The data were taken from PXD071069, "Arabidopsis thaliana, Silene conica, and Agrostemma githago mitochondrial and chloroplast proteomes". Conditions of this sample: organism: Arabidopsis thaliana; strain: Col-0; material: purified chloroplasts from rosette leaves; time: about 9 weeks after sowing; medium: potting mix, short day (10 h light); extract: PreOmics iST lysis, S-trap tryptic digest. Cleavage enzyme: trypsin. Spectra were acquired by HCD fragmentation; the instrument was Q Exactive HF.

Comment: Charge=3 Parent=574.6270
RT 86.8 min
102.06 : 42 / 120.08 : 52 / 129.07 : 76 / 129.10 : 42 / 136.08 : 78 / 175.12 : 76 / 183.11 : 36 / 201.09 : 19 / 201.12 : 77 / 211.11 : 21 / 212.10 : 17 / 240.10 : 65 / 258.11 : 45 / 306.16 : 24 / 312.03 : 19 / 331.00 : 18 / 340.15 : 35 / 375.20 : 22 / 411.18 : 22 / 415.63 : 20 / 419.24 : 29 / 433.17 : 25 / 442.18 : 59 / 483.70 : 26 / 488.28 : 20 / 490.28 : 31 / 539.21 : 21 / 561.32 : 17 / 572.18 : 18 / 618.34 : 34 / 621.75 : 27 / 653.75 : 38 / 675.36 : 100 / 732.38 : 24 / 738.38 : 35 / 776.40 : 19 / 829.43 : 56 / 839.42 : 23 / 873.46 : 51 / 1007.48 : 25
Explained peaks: 102.06 = a1, 136.08 = imm. Y, 175.12 = y1, 201.12 = a2, 211.11 = b2-H2O, 340.15 = b3-H2O, 375.20 = y3, 411.18 = b4-H2O, 488.28 = y4, 738.38 = y6, 839.42 = y7, 1007.48 = y9-NH3
Match: EVEAIGVANTYSLAER
Confidence: 90%
PTMs: none | Chemical formula: C74H120N20O27 | Calculated mass: 1720.8632 Da | Precursor error: -2.3 ppm | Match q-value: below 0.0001 | Source protein: Protein TRIGALACTOSYLDIACYLGLYCEROL 2, chloroplastic (TGD2, Q9LTR2) | Location: 253-268 | Measured neutral mass: 1720.859 Da